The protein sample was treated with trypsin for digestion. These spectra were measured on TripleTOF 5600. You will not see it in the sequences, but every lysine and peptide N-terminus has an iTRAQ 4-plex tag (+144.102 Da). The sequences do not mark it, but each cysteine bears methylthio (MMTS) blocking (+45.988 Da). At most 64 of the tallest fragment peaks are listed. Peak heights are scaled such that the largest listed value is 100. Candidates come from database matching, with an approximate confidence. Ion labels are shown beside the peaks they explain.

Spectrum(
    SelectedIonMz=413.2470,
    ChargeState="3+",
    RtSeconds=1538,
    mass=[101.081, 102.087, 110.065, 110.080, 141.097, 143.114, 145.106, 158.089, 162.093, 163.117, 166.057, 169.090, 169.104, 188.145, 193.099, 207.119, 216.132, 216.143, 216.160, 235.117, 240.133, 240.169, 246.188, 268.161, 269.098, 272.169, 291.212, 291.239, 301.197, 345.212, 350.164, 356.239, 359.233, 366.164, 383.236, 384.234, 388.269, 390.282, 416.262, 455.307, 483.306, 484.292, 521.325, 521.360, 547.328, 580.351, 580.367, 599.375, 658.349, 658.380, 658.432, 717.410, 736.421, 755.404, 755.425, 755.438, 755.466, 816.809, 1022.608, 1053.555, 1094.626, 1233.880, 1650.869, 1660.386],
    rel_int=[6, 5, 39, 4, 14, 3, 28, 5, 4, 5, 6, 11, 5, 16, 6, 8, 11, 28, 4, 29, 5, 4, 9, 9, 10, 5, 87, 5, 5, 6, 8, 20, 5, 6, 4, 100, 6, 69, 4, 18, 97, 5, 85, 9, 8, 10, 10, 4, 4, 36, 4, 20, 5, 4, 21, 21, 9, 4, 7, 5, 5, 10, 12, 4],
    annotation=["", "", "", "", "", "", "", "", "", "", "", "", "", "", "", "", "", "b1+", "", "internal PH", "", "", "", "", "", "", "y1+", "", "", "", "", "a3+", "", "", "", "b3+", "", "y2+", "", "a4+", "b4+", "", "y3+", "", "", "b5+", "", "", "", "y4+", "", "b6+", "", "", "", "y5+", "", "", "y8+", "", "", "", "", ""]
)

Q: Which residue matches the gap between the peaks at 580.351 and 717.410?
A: gap=137.059; residue=histidine (H); residue mass=137.059

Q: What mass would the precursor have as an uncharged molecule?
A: Subtract 1.00728 from the m/z and multiply the result by 3: 1236.719 Da.

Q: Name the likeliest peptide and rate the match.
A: APAVPHMVK
Reliability: 0.99
Other candidates: none

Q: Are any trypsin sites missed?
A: No missed sites.

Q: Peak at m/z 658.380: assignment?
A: Peak at m/z 658.380, assigned y4+: the last 4 residues (HMVK), charge 1+.

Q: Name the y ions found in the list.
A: y1, y2, y3, y4, y5 and y8.

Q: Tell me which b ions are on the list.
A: b1, b3, b4, b5 and b6.